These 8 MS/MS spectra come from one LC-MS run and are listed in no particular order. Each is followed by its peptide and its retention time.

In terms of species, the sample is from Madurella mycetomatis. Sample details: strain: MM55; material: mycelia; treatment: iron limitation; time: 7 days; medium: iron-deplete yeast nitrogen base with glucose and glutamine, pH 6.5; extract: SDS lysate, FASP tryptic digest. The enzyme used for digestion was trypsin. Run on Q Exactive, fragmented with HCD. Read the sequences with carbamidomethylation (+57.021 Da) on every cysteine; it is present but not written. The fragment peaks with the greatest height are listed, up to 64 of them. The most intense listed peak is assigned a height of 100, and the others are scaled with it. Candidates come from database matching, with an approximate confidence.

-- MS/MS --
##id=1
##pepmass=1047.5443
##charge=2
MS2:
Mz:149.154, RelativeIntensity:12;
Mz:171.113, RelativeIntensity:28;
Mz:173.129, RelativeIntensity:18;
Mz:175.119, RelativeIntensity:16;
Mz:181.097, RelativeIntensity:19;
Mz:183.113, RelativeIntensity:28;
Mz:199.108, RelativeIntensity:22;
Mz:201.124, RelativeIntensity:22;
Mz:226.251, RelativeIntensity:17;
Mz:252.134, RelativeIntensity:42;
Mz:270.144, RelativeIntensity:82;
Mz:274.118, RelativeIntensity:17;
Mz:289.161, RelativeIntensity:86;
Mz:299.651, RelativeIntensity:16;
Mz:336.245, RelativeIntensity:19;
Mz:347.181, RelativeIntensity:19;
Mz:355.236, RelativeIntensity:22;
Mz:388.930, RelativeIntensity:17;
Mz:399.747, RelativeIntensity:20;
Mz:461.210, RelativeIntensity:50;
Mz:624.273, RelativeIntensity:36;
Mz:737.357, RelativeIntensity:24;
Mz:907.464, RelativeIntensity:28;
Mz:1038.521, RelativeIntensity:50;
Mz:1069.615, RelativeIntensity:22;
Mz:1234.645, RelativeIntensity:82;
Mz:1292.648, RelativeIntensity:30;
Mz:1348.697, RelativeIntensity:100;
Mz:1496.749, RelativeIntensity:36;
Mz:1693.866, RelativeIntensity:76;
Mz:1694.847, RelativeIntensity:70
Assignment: LSSLPTFGGPVSTIIYGDGGR - 99%
Annotation: y1 = 175.119 | y3 = 289.161 | y5 = 461.210 | y6 = 624.273 | y7 = 737.357 | y10 = 1038.521 | y12 = 1234.645 | y14 = 1348.697 | y17 = 1693.866 | b2 = 201.124 | b2-H2O = 183.113 | b3-H2O = 270.144 | a2 = 173.129 | int(PT-CO) = 171.113 | int(PT-H2O) = 181.097 | int(PT) = 199.108
RT: 78.1 min

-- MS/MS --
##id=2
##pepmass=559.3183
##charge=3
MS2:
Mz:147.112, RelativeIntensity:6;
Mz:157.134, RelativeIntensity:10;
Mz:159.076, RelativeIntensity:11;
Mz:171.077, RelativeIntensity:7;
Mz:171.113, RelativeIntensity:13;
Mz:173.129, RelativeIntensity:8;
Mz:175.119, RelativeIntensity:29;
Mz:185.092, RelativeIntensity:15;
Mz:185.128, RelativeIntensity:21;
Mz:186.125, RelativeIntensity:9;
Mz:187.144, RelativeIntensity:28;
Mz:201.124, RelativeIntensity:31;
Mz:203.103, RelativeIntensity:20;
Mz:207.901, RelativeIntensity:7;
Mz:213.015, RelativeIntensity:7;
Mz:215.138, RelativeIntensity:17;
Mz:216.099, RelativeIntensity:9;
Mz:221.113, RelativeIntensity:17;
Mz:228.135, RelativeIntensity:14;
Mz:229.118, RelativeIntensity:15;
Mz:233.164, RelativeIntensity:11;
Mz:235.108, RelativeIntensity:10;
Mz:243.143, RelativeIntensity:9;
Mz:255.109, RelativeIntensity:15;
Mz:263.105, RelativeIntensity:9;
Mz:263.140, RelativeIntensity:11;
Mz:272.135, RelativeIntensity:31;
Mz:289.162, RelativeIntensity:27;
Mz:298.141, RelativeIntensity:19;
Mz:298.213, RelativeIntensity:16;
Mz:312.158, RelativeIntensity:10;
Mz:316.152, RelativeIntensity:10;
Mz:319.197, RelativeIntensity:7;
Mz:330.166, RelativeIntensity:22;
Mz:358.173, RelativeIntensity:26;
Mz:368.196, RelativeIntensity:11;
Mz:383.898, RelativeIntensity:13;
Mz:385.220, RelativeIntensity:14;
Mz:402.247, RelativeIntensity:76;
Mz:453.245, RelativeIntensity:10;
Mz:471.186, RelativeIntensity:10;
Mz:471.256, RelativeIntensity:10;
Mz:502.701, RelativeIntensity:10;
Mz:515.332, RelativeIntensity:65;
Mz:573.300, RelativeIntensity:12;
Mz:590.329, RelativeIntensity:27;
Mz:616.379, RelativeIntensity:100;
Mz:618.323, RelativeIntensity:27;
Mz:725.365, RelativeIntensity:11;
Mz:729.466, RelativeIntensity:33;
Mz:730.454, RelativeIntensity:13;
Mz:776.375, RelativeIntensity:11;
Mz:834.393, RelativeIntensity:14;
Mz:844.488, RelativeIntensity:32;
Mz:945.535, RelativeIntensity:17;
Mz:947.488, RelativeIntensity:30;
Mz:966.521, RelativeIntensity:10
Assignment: IGGKDFLTDLTLLNR - 99%
Annotation: y1 = 175.119 | y2 = 289.162 | y3 = 402.247 | y4 = 515.332 | y5 = 616.379 | y6 = 729.466 | y7 = 844.488 | y8 = 945.535 | b2 = 171.113 | b3 = 228.135 | b5 = 471.256 | b6 = 618.323 | b9 = 947.488 | y2-NH3 = 272.135 | y3-NH3 = 385.220 | b5-H2O = 453.245 | a6 = 590.329 | int(GK) = 186.125 | int(LT-CO) = 187.144 | int(DL-CO) = 201.124 | int(LT) = 215.138 | int(DL) = 229.118 | int(DF-CO) = 235.108 | int(GGK) = 243.143 | int(DF) = 263.105 | int(LTD-H2O) = 312.158 | int(LTD) = 330.166 | int(GGKD) = 358.173
RT: 70.0 min

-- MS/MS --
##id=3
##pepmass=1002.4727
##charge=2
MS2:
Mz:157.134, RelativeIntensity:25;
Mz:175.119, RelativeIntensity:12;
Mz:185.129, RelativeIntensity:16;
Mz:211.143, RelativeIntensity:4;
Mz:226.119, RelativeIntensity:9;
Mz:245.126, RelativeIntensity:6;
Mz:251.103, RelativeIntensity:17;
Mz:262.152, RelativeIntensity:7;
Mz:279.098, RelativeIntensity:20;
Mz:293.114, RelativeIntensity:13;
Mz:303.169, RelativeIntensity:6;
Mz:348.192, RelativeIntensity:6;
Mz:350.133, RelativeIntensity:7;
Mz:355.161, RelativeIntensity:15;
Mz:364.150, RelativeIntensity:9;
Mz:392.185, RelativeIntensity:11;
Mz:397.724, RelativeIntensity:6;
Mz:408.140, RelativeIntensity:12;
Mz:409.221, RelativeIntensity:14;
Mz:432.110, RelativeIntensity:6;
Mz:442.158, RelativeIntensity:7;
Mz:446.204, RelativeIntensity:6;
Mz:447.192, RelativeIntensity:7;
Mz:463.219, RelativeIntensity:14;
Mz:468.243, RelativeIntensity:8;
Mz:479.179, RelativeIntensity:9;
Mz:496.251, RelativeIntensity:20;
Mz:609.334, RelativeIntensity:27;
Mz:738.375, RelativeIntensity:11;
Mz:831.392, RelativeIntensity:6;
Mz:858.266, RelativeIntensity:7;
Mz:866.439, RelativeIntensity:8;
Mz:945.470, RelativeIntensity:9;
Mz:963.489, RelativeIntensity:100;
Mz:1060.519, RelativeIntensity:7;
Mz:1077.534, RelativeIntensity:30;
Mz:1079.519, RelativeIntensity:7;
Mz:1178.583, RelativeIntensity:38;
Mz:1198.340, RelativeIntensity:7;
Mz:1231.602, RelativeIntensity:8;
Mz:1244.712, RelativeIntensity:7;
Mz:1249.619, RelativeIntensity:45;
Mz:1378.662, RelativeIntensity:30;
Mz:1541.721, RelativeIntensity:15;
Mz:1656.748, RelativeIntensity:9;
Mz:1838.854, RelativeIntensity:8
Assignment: ALYDYEATNPQELSFSR - 99%
Annotation: y1 = 175.119 | y2 = 262.152 | y3 = 409.221 | y4 = 496.251 | y5 = 609.334 | y6 = 738.375 | y7 = 866.439 | y8 = 963.489 | y9 = 1077.534 | y10 = 1178.583 | y11 = 1249.619 | y12 = 1378.662 | y13 = 1541.721 | y14 = 1656.748 | b2 = 185.129 | b3 = 348.192 | b4 = 463.219 | y2-NH3 = 245.126 | y11-H2O = 1231.602 | a2 = 157.134 | int(PQ) = 226.119 | int(YD-CO) = 251.103 | int(YD) = 279.098 | int(YE) = 293.114 | int(PQE) = 355.161 | int(YEA) = 364.150 | int(LYD) = 392.185 | int(DYE) = 408.140 | int(YDY) = 442.158 | int(PQEL) = 468.243 | int(DYEA) = 479.179
RT: 58.0 min

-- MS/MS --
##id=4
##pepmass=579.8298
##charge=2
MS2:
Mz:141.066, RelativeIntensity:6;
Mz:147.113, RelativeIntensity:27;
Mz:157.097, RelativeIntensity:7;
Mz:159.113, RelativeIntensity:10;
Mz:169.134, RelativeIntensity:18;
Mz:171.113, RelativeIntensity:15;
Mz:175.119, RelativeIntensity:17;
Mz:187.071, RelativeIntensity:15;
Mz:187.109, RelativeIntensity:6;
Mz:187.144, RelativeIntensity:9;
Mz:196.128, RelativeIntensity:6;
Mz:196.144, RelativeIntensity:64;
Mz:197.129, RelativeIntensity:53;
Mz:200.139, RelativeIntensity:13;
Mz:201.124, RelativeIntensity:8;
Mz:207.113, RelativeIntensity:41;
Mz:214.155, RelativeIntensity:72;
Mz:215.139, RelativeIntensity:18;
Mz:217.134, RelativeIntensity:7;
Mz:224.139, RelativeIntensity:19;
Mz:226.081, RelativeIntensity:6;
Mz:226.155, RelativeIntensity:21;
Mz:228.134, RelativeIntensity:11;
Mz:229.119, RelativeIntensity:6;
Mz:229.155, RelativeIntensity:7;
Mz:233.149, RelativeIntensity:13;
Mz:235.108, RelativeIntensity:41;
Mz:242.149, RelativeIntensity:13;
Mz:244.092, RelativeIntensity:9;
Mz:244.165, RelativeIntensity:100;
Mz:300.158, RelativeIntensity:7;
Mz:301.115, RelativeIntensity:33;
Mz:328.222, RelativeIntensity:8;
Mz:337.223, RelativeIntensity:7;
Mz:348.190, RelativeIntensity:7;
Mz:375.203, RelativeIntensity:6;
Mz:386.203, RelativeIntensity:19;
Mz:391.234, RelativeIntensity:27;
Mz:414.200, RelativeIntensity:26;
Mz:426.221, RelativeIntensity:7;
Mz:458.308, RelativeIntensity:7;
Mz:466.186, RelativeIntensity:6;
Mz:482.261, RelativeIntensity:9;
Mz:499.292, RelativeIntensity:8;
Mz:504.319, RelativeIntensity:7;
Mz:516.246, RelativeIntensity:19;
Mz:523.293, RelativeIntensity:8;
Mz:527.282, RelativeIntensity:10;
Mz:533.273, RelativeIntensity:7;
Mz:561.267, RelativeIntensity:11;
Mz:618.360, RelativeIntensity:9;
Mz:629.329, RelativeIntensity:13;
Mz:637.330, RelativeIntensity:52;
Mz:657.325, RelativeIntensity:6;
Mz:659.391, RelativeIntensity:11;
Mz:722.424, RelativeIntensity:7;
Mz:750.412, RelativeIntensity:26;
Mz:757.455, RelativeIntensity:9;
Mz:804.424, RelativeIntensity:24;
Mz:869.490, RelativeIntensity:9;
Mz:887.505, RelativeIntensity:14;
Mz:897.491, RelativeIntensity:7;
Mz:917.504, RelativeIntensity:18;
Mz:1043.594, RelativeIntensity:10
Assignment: QILGENLFPK - 99%
Annotation: y1 = 147.113 | y2 = 244.165 | y3 = 391.234 | y4 = 504.319 | y5 = 618.360 | y7 = 804.424 | y8 = 917.504 | b2 = 242.149 | y2-H2O = 226.155 | b2-H2O = 224.139 | b3-H2O = 337.223 | b6-H2O = 637.330 | b7-H2O = 750.412 | a2 = 214.155 | int(LGE) = 300.158 | int(GEN) = 301.115 | int(NLF) = 375.203 | int(LGEN) = 414.200
RT: 54.6 min

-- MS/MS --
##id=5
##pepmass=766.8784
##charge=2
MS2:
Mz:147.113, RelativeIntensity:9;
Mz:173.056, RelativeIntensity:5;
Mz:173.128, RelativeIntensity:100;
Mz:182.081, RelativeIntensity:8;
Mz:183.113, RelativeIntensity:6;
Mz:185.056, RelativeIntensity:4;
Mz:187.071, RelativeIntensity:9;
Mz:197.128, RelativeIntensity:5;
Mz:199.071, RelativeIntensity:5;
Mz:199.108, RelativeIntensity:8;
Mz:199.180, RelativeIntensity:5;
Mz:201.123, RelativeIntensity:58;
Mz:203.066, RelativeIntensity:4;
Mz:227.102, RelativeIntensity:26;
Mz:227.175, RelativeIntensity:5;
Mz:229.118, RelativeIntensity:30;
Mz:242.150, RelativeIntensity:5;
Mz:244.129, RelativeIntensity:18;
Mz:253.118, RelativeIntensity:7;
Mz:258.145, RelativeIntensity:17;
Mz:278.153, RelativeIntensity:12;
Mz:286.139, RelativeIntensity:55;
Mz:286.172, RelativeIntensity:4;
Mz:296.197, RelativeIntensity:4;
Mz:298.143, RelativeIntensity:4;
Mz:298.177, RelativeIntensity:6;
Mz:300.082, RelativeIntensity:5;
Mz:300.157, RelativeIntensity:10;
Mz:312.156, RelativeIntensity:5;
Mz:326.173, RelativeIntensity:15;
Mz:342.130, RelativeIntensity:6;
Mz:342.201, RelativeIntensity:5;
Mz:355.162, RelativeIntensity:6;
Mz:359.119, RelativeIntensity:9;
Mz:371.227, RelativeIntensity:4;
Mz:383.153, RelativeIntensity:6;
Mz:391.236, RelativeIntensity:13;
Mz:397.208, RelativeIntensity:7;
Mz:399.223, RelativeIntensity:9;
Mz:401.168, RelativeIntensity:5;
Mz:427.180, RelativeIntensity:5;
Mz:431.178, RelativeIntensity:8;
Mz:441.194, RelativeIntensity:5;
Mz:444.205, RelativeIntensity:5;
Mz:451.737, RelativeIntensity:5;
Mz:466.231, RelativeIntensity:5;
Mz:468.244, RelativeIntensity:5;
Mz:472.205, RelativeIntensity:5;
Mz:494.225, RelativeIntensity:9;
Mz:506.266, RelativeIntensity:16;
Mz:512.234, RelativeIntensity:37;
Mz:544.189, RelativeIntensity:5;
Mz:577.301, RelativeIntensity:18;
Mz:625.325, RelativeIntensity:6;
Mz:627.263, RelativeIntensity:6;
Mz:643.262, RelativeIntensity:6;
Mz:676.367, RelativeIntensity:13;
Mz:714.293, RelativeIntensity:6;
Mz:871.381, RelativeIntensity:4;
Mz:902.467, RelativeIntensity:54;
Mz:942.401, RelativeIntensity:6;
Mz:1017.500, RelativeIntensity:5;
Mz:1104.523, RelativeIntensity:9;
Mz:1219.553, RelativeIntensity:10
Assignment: SLLDSDPEVADIMK - 99%
Annotation: y1 = 147.113 | y2 = 278.153 | y3 = 391.236 | y4 = 506.266 | y5 = 577.301 | y6 = 676.367 | y8 = 902.467 | y8++ = 451.737 | y9 = 1017.500 | y10 = 1104.523 | y11 = 1219.553 | b2 = 201.123 | b2-H2O = 183.113 | b3-H2O = 296.197 | a2 = 173.128 | int(DS-H2O) = 185.056 | int(AD) = 187.071 | int(PE-CO) = 199.108 | int(LL-CO) = 199.180 | int(DS) = 203.066 | int(PE) = 227.102 | int(LL) = 227.175 | int(LD) = 229.118 | int(VAD) = 286.139 | int(EVA) = 300.157 | int(PEV) = 326.173 | int(DPE) = 342.130 | int(LLD) = 342.201 | int(PEVA) = 397.208 | int(VADI) = 399.223 | int(LDSD) = 431.178 | int(PEVAD) = 512.234
RT: 65.6 min

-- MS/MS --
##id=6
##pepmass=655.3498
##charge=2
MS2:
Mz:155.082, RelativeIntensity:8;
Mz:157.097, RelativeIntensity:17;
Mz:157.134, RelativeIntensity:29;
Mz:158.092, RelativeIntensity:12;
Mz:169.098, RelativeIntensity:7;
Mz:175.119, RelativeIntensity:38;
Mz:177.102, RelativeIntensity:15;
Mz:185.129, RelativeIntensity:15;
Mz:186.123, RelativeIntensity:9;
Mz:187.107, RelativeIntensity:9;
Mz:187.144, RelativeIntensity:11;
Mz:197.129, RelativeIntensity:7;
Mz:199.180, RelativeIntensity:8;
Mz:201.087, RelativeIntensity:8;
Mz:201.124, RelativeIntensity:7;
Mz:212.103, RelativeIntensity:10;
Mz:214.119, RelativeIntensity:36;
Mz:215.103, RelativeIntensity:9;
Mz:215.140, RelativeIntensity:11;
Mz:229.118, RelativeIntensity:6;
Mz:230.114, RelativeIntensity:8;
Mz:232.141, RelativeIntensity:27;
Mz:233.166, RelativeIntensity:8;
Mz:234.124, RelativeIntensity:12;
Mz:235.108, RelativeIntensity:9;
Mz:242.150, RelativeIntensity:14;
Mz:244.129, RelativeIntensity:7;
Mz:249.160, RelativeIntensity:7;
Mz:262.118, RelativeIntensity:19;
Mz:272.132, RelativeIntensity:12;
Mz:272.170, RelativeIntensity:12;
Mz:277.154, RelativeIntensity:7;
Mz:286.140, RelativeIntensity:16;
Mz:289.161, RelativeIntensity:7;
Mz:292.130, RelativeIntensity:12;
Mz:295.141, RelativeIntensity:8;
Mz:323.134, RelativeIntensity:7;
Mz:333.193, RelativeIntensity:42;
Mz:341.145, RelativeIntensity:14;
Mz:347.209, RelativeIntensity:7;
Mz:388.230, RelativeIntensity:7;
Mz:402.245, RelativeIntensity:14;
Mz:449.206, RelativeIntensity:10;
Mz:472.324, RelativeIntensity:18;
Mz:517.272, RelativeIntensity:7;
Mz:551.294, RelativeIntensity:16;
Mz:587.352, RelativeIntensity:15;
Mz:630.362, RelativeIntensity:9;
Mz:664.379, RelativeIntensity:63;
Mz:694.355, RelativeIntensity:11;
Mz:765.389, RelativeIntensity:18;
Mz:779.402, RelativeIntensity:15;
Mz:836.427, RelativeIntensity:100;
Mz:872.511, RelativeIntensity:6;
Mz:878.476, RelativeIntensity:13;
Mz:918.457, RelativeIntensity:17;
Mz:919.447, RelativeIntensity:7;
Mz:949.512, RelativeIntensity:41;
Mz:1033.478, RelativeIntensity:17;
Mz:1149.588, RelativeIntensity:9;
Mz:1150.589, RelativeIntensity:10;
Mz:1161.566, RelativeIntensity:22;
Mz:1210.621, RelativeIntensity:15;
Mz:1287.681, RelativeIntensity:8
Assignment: VGGFIGDLYVNR - 99%
Annotation: y1 = 175.119 | y2 = 289.161 | y3 = 388.230 | y4 = 551.294 | y5 = 664.379 | y6 = 779.402 | y7 = 836.427 | y8 = 949.512 | y11 = 1210.621 | b2 = 157.097 | b3 = 214.119 | y1-NH3 = 158.092 | y2-NH3 = 272.132 | a3 = 186.123 | int(GGF) = 262.118 | int(IGD) = 286.140 | int(GDLY) = 449.206
RT: 57.1 min

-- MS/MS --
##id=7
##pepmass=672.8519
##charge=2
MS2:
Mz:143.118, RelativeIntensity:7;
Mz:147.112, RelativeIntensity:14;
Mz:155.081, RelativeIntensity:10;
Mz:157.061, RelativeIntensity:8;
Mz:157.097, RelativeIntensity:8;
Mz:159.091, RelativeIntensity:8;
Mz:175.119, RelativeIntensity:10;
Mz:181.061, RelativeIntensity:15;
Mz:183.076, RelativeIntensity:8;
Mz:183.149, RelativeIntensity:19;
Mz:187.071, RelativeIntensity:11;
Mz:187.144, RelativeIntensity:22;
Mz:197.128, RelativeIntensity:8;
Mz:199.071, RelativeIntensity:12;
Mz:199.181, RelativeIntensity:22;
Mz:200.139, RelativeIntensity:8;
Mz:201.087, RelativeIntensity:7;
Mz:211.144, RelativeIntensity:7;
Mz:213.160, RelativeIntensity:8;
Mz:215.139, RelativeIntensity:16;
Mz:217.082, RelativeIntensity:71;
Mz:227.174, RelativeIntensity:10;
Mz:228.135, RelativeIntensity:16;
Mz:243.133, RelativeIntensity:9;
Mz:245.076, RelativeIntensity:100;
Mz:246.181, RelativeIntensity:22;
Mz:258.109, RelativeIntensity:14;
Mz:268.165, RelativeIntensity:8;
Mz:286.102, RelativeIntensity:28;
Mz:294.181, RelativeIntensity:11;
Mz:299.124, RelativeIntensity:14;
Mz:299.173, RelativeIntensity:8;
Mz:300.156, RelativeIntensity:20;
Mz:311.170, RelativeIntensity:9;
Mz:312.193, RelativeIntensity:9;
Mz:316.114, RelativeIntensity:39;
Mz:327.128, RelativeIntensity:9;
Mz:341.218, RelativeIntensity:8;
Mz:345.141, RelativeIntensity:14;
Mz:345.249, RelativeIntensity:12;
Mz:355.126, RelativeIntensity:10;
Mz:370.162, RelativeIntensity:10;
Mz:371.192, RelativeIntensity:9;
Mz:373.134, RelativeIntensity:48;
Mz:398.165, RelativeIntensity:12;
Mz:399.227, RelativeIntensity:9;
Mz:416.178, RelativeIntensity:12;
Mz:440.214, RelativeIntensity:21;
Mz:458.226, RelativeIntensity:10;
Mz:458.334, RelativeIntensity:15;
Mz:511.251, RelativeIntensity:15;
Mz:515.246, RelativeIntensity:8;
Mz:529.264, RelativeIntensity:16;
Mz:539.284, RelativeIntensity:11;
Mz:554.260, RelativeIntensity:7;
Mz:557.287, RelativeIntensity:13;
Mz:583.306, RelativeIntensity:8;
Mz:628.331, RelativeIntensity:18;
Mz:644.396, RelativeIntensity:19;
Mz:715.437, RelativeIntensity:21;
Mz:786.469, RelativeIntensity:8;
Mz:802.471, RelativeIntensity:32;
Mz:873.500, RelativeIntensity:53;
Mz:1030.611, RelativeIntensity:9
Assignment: DEAGVASAGELVVK - 99%
Annotation: y1 = 147.112 | y2 = 246.181 | y3 = 345.249 | y4 = 458.334 | y6 = 644.396 | y7 = 715.437 | y8 = 802.471 | y9 = 873.500 | b2 = 245.076 | b3 = 316.114 | b4 = 373.134 | b4-H2O = 355.126 | a2 = 217.082 | a4 = 345.141 | int(GV) = 157.097 | int(EA-H2O) = 183.076 | int(GE) = 187.071 | int(EA) = 201.087 | int(LV) = 213.160 | int(EL-CO) = 215.139 | int(AGV) = 228.135 | int(EL) = 243.133 | int(EAG) = 258.109 | int(AGVA) = 299.173 | int(GEL) = 300.156 | int(AGEL) = 371.192
RT: 41.5 min

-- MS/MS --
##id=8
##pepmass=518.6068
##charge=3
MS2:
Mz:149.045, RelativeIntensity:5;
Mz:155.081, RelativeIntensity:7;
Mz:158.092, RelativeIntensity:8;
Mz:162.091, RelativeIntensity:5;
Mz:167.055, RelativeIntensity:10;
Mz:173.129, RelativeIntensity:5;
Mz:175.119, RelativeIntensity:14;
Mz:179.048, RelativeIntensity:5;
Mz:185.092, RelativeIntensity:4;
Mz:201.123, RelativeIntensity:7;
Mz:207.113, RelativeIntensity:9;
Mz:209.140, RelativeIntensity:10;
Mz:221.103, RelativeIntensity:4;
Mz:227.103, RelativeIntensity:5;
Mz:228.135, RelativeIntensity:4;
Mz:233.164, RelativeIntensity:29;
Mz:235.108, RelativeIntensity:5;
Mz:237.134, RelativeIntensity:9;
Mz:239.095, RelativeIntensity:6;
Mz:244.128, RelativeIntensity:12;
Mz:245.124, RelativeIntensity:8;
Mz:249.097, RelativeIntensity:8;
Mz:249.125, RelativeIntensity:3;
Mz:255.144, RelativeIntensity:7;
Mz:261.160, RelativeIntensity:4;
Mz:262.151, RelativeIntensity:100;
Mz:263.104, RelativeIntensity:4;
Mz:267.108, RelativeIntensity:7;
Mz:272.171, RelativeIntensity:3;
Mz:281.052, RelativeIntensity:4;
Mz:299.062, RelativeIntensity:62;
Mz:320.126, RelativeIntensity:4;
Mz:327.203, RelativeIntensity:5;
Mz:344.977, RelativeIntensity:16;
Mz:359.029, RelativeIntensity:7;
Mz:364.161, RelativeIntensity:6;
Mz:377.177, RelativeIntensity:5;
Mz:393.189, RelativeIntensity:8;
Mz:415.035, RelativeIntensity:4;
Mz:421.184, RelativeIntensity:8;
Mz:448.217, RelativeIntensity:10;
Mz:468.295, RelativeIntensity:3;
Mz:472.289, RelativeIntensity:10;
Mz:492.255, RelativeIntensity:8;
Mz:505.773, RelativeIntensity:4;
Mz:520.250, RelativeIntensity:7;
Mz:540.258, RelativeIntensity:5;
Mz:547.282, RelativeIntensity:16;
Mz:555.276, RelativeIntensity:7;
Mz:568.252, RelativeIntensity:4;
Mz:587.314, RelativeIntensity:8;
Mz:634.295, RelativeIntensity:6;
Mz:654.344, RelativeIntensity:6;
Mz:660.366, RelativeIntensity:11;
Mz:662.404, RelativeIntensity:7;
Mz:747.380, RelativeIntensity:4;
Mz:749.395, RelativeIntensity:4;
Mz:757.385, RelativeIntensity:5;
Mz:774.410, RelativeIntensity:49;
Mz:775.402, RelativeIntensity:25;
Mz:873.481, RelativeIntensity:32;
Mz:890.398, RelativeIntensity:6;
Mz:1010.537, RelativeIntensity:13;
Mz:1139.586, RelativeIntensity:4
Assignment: LFGPEHVNIVADSR - 99%
Annotation: y1 = 175.119 | y2 = 262.151 | y3 = 377.177 | y4 = 448.217 | y5 = 547.282 | y6 = 660.366 | y7 = 774.410 | y8 = 873.481 | y9 = 1010.537 | y9++ = 505.773 | y10 = 1139.586 | b2 = 261.160 | y1-NH3 = 158.092 | y2-NH3 = 245.124 | y7-NH3 = 757.385 | a2 = 233.164 | int(GP) = 155.081 | int(HV-CO) = 209.140 | int(PE) = 227.103 | int(NI) = 228.135 | int(HV) = 237.134 | int(EH-H2O) = 249.097 | int(EH) = 267.108 | int(VNI) = 327.203 | int(PEH) = 364.161 | int(GPEH) = 421.184
RT: 37.9 min